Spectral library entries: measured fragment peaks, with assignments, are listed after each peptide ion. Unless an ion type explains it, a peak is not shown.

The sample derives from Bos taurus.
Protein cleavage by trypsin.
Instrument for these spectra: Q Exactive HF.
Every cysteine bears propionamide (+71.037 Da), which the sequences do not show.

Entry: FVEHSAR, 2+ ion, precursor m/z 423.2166
  72.0813,35 V immonium
  84.0445,3 E-H2O immonium
  102.0551,3 E immonium
  110.0713,10 H immonium
  120.0809,78 F immonium
  158.0910,2 y1-NH3
  175.1187,10 y1
  201.1226,3 internal-VE-CO
  219.1491,100 a2
  225.0967,2 internal-HS
  226.6215,2 y4-H2O 2+
  229.1176,3 internal-VE
  235.6269,25 y4 2+
  246.1559,7 y2
  247.1435,21 b2
  249.0977,4 internal-EH-H2O
  267.1088,5 internal-EH
  291.1428,31 y5-H2O 2+
  300.1476,15 y5 2+
  333.1878,26 y3
  349.6827,26 y6 2+
  376.1850,2 b3
  452.2361,2 y4-H2O
  470.2464,38 y4
  581.2748,6 y5-H2O
  582.2700,3 b5-H2O
  599.2884,60 y5
  698.3610,6 y6
Est. probability: 99%

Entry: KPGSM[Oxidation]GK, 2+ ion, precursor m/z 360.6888
  70.0655,5 P immonium
  84.0810,100 K-NH3 immonium
  101.1074,8 a1
  129.1021,26 y1-H2O
  130.0859,1 y1-NH3
  147.1122,2 y1
  186.1236,1 y2-H2O
  209.1279,1 b2-NH3
  226.1550,2 b2
  264.6419,3 y6-CH4SO 2+
  296.6408,17 y6 2+
  328.6897,13 parent-CH4SO 2+
  351.1690,1 y3
  351.6837,4 parent-H2O 2+
  352.1756,13 parent-NH3 2+
  389.1479,2 internal-PGSM[Oxidation]
  431.2250,4 y5-CH4SO
  438.2014,2 y4
  495.2214,7 y5
  510.2685,3 b6-CH4SO
  528.2759,22 y6-CH4SO
  574.2632,4 b6
  592.2741,33 y6
Est. probability: 99%

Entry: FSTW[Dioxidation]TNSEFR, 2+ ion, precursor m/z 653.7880
  120.0810,100 F immonium
  175.1194,25 y1
  207.1129,49 a2
  217.0978,17 b2-H2O
  235.1097,25 b2
  318.1472,10 b3-H2O
  322.1877,31 y2
  527.7302,9 y8-H2O 2+
  538.2675,18 y4
  753.3487,55 y6
  954.3959,13 y7-NH3
  971.4196,22 y7
  1072.4758,46 y8
  1159.5146,16 y9
Est. probability: 90%